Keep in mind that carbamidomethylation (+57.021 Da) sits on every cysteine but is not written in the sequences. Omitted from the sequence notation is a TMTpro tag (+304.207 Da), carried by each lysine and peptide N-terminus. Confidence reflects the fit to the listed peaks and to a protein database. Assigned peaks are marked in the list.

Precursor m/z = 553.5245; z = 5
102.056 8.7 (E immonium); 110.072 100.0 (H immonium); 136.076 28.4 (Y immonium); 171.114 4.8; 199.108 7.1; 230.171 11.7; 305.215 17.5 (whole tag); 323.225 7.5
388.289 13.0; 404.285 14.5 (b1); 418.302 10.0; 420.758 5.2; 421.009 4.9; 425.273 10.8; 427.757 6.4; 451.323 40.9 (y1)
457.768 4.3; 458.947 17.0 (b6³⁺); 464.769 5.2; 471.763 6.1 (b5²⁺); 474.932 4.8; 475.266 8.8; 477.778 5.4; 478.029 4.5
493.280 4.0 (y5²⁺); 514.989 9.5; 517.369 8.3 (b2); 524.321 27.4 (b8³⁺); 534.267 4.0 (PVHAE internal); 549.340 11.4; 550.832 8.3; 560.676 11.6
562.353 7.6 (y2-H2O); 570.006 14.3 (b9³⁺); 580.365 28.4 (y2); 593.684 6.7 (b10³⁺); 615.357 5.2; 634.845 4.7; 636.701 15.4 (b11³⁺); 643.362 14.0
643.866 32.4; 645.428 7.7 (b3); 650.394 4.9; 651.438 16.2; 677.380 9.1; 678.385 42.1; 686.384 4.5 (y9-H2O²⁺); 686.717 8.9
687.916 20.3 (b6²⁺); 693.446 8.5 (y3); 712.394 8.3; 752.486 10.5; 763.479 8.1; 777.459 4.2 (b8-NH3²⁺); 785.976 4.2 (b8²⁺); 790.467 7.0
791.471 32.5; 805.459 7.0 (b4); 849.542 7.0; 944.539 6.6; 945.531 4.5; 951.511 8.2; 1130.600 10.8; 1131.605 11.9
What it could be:
1. VLQCHKPVHAEYLEK: 99%
Modified residues: only the fixed ones
Elemental formula: C107[13C]21H206N26[15N]6O32S
Explained intensity: 50%
Order not fixed by the main ion series: P7-V8

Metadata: The origin of the sample is Mus musculus. Conditions of this sample: material: medial prefrontal cortex. Cleavage enzyme: trypsin. MS used: Orbitrap Fusion Lumos.